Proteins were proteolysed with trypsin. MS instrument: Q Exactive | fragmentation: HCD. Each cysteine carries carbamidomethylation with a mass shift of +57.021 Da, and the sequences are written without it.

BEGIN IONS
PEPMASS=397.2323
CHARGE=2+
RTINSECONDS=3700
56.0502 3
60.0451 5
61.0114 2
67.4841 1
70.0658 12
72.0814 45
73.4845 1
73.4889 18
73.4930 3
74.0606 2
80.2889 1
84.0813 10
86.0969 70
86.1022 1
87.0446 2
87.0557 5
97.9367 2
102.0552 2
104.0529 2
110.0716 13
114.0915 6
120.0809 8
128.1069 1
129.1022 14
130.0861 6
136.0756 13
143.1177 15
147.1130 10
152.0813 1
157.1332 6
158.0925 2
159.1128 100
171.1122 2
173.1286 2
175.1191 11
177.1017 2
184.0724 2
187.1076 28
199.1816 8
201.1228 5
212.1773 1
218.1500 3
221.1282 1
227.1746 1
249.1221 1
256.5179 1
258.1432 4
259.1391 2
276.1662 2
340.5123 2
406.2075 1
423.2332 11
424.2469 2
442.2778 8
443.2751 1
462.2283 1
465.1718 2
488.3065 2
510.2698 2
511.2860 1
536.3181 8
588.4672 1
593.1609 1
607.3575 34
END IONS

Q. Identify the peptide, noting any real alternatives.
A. SVALFTR
Estimated confidence: 98%

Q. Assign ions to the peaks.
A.
60.0451	a1
72.0814	Imm-V
74.0606	Imm-T
86.0969	Imm-L/I
120.0809	Imm-F
143.1177	internal VA-CO
158.0925	y1-NH3
159.1128	a2
171.1122	internal VA
175.1191	y1
187.1076	b2
221.1282	internal FT-CO
249.1221	internal FT
258.1432	b3
259.1391	y2-NH3
276.1662	y2
406.2075	y3-NH3
423.2332	y3
536.3181	y4
607.3575	y5

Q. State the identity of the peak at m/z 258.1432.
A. The peak at m/z 258.1432 is assigned to b3, which represents the first 3 residues (SVA), charge 1+.